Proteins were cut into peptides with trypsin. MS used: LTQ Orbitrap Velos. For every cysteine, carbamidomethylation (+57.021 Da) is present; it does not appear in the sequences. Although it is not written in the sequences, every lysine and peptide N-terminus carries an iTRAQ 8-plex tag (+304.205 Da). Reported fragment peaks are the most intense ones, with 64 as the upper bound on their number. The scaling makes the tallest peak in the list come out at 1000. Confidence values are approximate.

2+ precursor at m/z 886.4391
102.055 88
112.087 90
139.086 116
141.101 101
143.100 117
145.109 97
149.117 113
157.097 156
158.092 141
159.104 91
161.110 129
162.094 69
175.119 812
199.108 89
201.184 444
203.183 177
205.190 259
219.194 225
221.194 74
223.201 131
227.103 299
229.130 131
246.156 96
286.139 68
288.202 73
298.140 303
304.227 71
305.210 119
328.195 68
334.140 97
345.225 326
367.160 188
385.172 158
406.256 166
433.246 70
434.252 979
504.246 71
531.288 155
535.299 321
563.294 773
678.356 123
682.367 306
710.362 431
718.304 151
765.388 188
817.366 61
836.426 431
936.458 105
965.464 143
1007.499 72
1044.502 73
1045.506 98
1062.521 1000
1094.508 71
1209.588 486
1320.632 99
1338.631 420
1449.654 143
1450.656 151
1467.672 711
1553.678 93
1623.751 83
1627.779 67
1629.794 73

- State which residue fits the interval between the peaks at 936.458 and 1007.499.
  The step is 71.041; alanine (A) has residue mass 71.037 and matches it.

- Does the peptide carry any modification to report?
  No modifications to list.

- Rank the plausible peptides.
  EEFPEASFGEVAR, confident

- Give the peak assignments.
  m/z 175.119: y1
m/z 246.156: y2
m/z 345.225: y3
m/z 531.288: y5
m/z 678.356: y6
m/z 765.388: y7
m/z 836.426: y8
m/z 965.464: y9
m/z 1062.521: y10
m/z 1209.588: y11
m/z 1338.631: y12
m/z 434.252: b1
m/z 563.294: b2
m/z 710.362: b3
m/z 936.458: b5
m/z 1007.499: b6
m/z 158.092: y1-17
m/z 229.130: y2-17
m/z 328.195: y3-17
m/z 1044.502: y10-18
m/z 1320.632: y12-18
m/z 406.256: a1
m/z 535.299: a2
m/z 682.367: a3
m/z 199.108: int(PE-28)
m/z 227.103: int(PE)
m/z 286.139: int(GEV)
m/z 298.140: int(PEA)
m/z 334.140: int(FGE)
m/z 385.172: int(PEAS)
m/z 102.055: imm. E
m/z 112.087: imm. R-17
m/z 305.210: intact tag

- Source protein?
  HMG box domain-containing protein (PHATRDRAFT_24886, B7FQD6), residues 61 to 73.